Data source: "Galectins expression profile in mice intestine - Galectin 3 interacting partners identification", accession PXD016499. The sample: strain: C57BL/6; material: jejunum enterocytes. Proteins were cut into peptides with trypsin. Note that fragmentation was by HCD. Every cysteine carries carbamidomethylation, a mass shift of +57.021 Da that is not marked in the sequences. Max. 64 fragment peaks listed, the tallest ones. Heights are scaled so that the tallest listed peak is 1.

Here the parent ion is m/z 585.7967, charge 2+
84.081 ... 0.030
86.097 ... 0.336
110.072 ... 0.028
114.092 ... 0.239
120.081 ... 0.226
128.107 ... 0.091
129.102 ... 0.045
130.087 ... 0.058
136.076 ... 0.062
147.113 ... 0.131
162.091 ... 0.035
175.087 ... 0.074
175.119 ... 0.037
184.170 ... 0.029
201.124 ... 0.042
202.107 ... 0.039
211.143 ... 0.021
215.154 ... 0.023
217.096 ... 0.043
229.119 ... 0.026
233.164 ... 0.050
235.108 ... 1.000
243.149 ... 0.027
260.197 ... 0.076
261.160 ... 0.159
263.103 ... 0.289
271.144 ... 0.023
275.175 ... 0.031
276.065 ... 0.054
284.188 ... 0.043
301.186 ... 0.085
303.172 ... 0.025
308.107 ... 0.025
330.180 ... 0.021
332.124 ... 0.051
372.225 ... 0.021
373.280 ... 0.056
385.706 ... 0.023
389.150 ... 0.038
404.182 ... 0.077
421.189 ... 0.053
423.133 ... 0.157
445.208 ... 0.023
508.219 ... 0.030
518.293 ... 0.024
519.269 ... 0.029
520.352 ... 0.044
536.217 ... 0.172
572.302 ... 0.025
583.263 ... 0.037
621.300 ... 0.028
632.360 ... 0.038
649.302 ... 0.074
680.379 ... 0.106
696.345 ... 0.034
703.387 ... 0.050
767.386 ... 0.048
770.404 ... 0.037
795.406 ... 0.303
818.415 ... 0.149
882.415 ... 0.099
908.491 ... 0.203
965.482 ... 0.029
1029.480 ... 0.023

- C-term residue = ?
  Lysine, K.

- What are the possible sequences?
  * DFIDCFLIK: 0.99

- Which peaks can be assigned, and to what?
  84.081 (imm(K-17)), 86.097 (imm(L/I)), 120.081 (imm(F)), 129.102 (y1-18), 130.087 (y1-17), 147.113 (y1), 201.124 (int ID-28), 229.119 (int ID), 233.164 (int FI-28), 235.108 (a2), 260.197 (y2), 261.160 (int FI), 263.103 (b2), 276.065 (int DC), 308.107 (int CF), 373.280 (y3), 389.150 (int IDC), 421.189 (int CFL), 423.133 (int DCF), 520.352 (y4), 536.217 (int FIDC), 680.379 (y5), 795.406 (y6), 908.491 (y7)

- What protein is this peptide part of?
  Cytochrome P450 2C55 (Cyp2c55, Q9D816), residues 262 to 270 (other genes whose proteins hold it: 3).

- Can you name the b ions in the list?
  b2.

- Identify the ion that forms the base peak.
  For m/z 235.108, the assignment is a2: the first 2 residues (DF), charge 1+, minus CO.

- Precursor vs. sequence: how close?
  theoretical_mz=585.7968; error=-0.2 ppm.